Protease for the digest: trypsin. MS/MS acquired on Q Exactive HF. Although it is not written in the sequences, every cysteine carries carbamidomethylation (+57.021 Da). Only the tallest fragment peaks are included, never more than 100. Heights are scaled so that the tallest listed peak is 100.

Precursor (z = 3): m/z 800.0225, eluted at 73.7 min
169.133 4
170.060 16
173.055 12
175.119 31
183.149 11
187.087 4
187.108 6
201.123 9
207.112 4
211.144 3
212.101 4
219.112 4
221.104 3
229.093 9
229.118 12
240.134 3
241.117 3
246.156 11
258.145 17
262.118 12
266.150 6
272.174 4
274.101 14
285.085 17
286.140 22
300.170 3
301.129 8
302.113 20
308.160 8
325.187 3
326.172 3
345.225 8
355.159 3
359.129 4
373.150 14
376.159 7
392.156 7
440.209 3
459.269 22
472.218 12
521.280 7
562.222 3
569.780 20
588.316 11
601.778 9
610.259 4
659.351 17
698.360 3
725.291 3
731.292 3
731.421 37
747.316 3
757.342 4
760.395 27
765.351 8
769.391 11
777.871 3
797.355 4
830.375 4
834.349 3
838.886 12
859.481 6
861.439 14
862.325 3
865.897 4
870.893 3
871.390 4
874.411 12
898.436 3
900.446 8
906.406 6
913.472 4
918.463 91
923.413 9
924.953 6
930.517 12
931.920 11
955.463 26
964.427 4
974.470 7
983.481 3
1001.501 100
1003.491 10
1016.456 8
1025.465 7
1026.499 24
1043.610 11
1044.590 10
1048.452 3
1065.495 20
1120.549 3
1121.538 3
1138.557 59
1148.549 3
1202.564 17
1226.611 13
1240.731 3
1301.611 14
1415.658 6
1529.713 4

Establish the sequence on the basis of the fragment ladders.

The 3+ precursor ion, m/z 800.0225, has neutral mass 2397.046 Da.

y series, C-terminal residue first, counted from water plus a proton (19.018):
y1 175.119: +156.101 = R
y2 246.156: +71.037 = A
y3 345.225: +99.069 = V
y4 459.269: +114.044 = N
y5 588.316: +129.047 = E
y6 659.351: +71.035 = A
y7 760.395: +101.044 = T
y8 861.439: +101.044 = T
y9 918.463: +57.024 = G
y10 1065.495: +147.032 = M(+15.99)
y11 1202.564: +137.069 = H
From the last y ion to the whole peptide (MH+): 1195.49 = a gap (residues unknown)

Reading the b ions from the N-terminus, with a proton (1.007) as the start:
b2 173.055: +172.048 = a mass that would fit D + G
b3 286.140: +113.085 = L/I
b4 472.218: +186.078 = W

The complement of y 1202.564 lies 724.28 from b 472.218: a gap (residues unknown)

What the steps support is <gap 172.048>LW<gap 724.28>HM(+15.99)GTTAENVAR; they leave the rest open. L stands for leucine or isoleucine, which have the same mass.

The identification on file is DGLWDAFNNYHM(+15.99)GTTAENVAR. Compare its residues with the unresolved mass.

Gap 172.048 -> DG (172.048)
Gap 724.28 -> DAFNNY (724.282)
Its calculated mass is 2397.044 Da, and the precursor gives 2397.046.

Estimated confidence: firm
Ion assignments:
* 175.12 = y1
* 246.16 = y2
* 345.23 = y3
* 459.27 = y4
* 588.32 = y5
* 659.35 = y6
* 760.40 = y7
* 861.44 = y8
* 918.46 = y9
* 1065.50 = y10
* 1202.56 = y11
* 601.78 = y11^2+
* 797.36 = y14^2+
* 870.89 = y15^2+
* 906.41 = y16^2+
* 173.06 = b2
* 286.14 = b3
* 472.22 = b4
* 900.45 = y9-H2O
* 1001.50 = y10-CH4SO
* 1138.56 = y11-CH4SO
* 569.78 = y11-CH4SO^2+
* 1415.66 = y13-CH4SO
* 1529.71 = y14-CH4SO
* 838.89 = y15-CH4SO^2+
* 874.41 = y16-CH4SO^2+
* 258.15 = a3
* 373.15 = internal WDA
* 376.16 = internal FNN
* 392.16 = internal NNY
* 871.39 = y15^2+ isotope